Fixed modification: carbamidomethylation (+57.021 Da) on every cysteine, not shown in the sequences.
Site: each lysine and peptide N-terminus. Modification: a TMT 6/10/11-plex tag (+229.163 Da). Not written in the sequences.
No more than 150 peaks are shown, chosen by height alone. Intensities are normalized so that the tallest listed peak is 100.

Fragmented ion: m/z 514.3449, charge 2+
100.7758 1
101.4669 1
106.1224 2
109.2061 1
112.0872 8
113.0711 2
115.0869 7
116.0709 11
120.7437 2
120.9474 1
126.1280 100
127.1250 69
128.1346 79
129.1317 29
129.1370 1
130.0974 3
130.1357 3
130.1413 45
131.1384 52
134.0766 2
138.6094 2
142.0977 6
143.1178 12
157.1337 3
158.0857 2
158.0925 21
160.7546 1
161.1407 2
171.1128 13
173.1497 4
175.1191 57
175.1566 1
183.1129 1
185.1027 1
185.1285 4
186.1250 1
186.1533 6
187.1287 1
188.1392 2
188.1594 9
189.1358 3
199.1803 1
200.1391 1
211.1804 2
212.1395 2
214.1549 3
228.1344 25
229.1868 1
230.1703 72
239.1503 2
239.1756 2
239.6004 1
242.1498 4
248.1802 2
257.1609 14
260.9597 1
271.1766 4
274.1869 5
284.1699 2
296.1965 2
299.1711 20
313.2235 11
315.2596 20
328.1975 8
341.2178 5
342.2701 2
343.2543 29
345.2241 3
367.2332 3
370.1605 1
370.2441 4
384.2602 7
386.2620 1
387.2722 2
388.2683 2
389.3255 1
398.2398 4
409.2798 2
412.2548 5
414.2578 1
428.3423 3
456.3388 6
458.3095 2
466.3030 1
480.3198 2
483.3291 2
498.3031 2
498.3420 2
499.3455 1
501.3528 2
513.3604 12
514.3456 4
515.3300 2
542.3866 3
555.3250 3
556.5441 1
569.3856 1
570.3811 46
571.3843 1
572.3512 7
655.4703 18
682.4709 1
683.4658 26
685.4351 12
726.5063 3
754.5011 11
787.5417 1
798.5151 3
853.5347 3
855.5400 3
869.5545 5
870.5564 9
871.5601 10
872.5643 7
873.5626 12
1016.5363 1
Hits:
#1 LLGGLAVR | almost certain, 99%
PTMs: only the fixed ones
Formula: C44[13C]4H87N12[15N]O11
Monoisotopic mass: 1026.6753 Da
Error: -0.0 ppm
Cleavages seen: 6 of 7
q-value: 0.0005
Taxon: Homo sapiens
Measured neutral mass: 1026.675 Da
Residues the ladder does not order: none
Fragment assignments:
175.1191  y1
274.1869  y2
345.2241  y3
458.3095  y4
572.3512  y6
685.4351  y7
343.2543  b1
456.3388  b2
570.3811  b4
683.4658  b5
754.5011  b6
158.0925  y1-NH3
257.1609  y2-NH3
328.1975  y3-NH3
498.3031  y5-NH3
555.3250  y6-NH3
315.2596  a1
428.3423  a2
542.3866  a4
655.4703  a5
726.5063  a6
514.3456  prec(2+)
143.1178  internal LG-CO
157.1337  internal LA-CO
171.1128  internal LG
185.1285  internal LA
228.1344  internal LGG
242.1498  internal GLA
299.1711  internal GGLA
341.2178  internal LGGL
112.0872  Imm-R-NH3
230.1703  cleaved tag
126.1280  tag reporter
127.1250  tag reporter
128.1346  tag reporter
129.1317  tag reporter
129.1370  tag reporter
130.1357  tag reporter
130.1413  tag reporter
131.1384  tag reporter
571.3843  b4+i

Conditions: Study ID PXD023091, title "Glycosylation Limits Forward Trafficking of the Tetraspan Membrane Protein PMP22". The sample comes from Homo sapiens. Cleaved with trypsin. The method of fragmentation was HCD.